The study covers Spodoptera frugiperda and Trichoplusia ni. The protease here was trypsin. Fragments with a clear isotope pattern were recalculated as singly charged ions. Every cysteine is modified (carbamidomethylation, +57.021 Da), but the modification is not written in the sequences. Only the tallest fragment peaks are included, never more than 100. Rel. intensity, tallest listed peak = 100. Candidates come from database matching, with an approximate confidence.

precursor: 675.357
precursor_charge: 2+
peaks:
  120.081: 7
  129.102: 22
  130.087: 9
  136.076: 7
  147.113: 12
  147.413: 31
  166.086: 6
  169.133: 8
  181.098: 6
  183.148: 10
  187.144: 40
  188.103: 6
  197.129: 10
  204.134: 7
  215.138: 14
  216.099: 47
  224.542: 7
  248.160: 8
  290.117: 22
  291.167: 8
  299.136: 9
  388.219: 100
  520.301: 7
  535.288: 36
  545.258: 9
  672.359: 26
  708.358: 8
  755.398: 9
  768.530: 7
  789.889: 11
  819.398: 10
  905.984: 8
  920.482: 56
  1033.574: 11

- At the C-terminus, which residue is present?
  Lysine [K].

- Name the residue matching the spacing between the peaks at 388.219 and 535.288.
  The peaks are 147.069 apart, matching phenylalanine (F) with residue mass 147.068.

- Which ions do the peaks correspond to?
  m/z 147.113: y1 +K
m/z 204.134: y2 +G
m/z 291.167: y3 +S
m/z 388.219: y4 +P
m/z 535.288: y5 +F
m/z 920.482: y9
m/z 1033.574: y10 +L
m/z 216.099: b2 +TN
m/z 129.102: y1-H2O
m/z 130.087: y1-NH3
m/z 299.136: b3-H2O
m/z 188.103: a2
m/z 187.144: int(TL-CO)
m/z 197.129: int(TL-H2O)
m/z 215.138: int(TL)
m/z 120.081: Imm-F

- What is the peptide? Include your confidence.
  TNTLGNTLFPSGK
Confidence: confident, 99%

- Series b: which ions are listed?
  b2.

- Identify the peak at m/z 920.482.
  The peak at m/z 920.482 is assigned to y9, which represents the last 9 residues (GNTLFPSGK), charge 1+.

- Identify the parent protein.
  Acylglycerol kinase, mitochondrial (LOC113497723, A0A7E5VY05, Trichoplusia ni), residues 158 to 170.